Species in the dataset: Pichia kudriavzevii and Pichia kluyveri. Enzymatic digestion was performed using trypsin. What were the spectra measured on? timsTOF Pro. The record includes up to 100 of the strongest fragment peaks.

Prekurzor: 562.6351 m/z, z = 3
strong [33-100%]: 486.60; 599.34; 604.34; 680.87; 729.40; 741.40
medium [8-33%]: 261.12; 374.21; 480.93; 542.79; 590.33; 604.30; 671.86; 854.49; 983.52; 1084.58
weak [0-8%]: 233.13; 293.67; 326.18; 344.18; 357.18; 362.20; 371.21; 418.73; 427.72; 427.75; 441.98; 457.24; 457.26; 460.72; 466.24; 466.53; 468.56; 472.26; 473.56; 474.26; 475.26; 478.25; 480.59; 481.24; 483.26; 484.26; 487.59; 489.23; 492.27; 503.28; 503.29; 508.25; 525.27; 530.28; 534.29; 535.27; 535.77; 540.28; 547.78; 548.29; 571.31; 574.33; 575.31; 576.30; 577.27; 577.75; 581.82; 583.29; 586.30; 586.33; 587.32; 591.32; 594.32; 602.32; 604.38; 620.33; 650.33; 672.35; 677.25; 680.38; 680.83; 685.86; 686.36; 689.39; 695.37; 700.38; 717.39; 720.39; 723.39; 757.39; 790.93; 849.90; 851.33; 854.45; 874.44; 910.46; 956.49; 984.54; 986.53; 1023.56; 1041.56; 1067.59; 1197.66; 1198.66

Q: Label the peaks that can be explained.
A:
y(4)	503.29
y(5)	604.34
y(6)	741.40
y(6)^2	371.21
y(7)	854.49
y(7)^2	427.75
y(8)	983.52
y(8)^2	492.27
y(9)	1084.58
y(9)^2	542.79
y(10)	1197.66
y(10)^2	599.34
y(11)^2	680.87
y(12)^2	729.40
y(12)^3	486.60
b(4)	489.23
b(5)	602.32
y(5)-H2O	586.33
y(5)-NH3	587.32
y(5)-H2O^2	293.67
y(6)-H2O	723.39
y(6)-H2O^2	362.20
y(8)-H2O^2	483.26
y(10)-H2O^2	590.33
y(11)-H2O^2	671.86
y(11)-NH3^2	672.35
y(12)-H2O^2	720.39
a(5)	574.33
int PY-CO	233.13
int PY	261.12
int LTE	344.18
int IPY	374.21
int LHTN	466.24
int PYLT	475.26
int TELH	481.24
int PYLTE	604.30
int PYLTEL	717.39
y(10)+i	1198.66

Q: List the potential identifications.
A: {"DIPYLTELHTNTIR": "high"}